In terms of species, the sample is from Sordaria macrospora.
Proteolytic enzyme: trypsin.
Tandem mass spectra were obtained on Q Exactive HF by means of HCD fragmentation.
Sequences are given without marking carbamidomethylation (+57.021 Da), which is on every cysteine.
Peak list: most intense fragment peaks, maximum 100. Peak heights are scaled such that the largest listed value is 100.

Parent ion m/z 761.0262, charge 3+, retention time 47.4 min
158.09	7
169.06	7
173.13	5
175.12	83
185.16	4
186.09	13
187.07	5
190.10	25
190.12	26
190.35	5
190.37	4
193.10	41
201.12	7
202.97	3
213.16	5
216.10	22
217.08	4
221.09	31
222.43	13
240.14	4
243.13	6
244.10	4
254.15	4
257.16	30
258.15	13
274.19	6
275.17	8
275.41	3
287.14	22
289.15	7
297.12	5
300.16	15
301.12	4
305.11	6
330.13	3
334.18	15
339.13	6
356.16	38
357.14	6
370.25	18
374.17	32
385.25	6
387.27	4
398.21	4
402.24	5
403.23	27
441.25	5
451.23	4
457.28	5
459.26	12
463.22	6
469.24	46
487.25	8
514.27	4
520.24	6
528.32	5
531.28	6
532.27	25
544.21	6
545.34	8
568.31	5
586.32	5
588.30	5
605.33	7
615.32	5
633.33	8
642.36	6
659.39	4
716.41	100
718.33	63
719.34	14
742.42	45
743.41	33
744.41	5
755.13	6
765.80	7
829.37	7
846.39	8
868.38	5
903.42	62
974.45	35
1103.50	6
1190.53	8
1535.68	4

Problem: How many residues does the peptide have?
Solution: 24 residues.

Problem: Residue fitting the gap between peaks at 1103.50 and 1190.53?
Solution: For a gap of 87.03, the match is serine (S), with residue mass 87.03.

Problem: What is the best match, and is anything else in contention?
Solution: GYLEGLLGGSGSSEAGQGEEGAQK - 99%

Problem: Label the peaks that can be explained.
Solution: [(275.17, "y2"), (403.23, "y4"), (532.27, "y5"), (718.33, "y7"), (846.39, "y8"), (903.42, "y9"), (974.45, "y10"), (1103.50, "y11"), (1190.53, "y12"), (1535.68, "y17"), (221.09, "b2"), (334.18, "b3"), (463.22, "b4"), (520.24, "b5"), (633.33, "b6"), (257.16, "y2-18"), (258.15, "y2-17"), (514.27, "y5-18"), (829.37, "y8-17"), (615.32, "b6-18"), (193.10, "a2"), (605.33, "a6"), (300.16, "LEG internal")]

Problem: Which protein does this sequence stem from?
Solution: Riboflavin synthase (SMACR_05191, A0A8S8ZVS3), residues 208 to 231.

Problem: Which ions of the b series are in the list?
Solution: b2, b3, b4, b5 and b6.